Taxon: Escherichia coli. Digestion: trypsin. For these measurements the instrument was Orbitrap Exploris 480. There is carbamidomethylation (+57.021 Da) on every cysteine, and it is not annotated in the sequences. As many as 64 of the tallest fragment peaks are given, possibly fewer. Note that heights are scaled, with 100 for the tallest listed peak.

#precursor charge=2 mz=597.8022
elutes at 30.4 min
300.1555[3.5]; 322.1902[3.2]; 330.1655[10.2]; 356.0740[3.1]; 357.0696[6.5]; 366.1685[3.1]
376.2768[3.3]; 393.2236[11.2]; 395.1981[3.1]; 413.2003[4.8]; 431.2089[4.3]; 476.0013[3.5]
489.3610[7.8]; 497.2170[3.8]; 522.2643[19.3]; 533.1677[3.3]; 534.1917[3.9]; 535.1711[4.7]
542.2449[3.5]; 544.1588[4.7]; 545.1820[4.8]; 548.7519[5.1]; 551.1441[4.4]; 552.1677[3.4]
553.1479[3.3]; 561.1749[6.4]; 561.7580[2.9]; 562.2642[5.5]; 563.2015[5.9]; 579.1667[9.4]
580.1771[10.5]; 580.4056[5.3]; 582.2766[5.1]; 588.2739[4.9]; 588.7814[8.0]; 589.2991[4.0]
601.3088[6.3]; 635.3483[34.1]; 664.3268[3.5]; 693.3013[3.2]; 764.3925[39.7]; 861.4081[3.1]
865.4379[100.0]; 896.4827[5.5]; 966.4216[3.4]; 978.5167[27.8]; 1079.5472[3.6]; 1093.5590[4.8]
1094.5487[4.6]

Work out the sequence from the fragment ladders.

Precursor at m/z 597.8022 and 2+, hence neutral mass 1193.590 Da.

y ions read from the C-terminal end; the starting point is water plus a proton (19.018):
y2 322.1902: +303.1724 = perhaps F + R (order unknown)
y3 393.2236: +71.0334 = A
y4 522.2643: +129.0407 = E
y5 635.3483: +113.0840 = L/I
y6 764.3925: +129.0442 = E
y7 865.4379: +101.0454 = T
y8 978.5167: +113.0788 = L/I
y9 1093.5590: +115.0423 = D
Delta (MH+ - last y): 101.04 = T

Take a proton (1.007) as the start and read the b series from the N-terminus:
b? 330.1655: +329.1582 = a gap of unknown composition
b? 431.2089: +101.0434 = T

These singly charged ions give only part of the sequence: TDLTELEA(303.1724 Da). Read L as L or I.

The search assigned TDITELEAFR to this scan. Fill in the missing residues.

303.1724 Da is FR, whose residues add up to 303.170.
Whole peptide: calculated 1193.593 Da, measured 1193.590.

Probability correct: 99%
Annotated peaks: 322.1902 y2 +FR; 393.2236 y3 +A; 522.2643 y4 +E; 635.3483 y5 +L; 764.3925 y6 +E; 865.4379 y7 +T; 978.5167 y8 +I; 1093.5590 y9 +D; 330.1655 b3 +TDI; 431.2089 b4 +T; 413.2003 b4-H2O; 542.2449 b5-H2O